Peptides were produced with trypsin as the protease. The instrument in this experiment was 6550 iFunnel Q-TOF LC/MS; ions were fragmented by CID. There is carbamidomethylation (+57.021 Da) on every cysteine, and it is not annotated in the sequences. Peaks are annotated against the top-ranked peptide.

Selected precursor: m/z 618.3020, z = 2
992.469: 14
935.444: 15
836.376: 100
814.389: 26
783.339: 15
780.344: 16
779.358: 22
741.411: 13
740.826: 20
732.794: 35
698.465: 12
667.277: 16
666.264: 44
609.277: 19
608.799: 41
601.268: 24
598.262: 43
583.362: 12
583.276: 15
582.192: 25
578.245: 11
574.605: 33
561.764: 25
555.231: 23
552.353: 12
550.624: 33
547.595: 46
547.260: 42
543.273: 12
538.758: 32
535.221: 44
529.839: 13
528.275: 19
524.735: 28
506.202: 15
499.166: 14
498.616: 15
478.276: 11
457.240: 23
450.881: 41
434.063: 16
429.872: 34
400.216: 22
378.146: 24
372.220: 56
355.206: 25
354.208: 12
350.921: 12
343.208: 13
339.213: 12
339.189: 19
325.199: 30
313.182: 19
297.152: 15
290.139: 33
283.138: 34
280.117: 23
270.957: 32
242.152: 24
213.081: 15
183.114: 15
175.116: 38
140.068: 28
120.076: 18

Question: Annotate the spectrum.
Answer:
y1 +R	175.12
y4 +MND	535.22
y5 +M	666.26
y6 +I	779.36
y7 +G	836.38
y8 +V	935.44
y9 +G	992.47
y10++ +T	547.26
b5	400.22
b6 +G	457.24
b4-H2O	283.14
b9-H2O	814.39

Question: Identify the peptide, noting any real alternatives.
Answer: AATGVGIMMNDR, 0.99

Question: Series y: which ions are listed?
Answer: y1, y4, y5, y6, y7, y8, y9 and y10.

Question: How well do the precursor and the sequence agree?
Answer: The error is +7.8 ppm, given a calculated m/z of 618.2972.

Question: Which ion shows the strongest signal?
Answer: The m/z 836.376 peak is y7, meaning the last 7 residues (GIMMNDR), charge 1+.

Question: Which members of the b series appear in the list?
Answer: b5 and b6.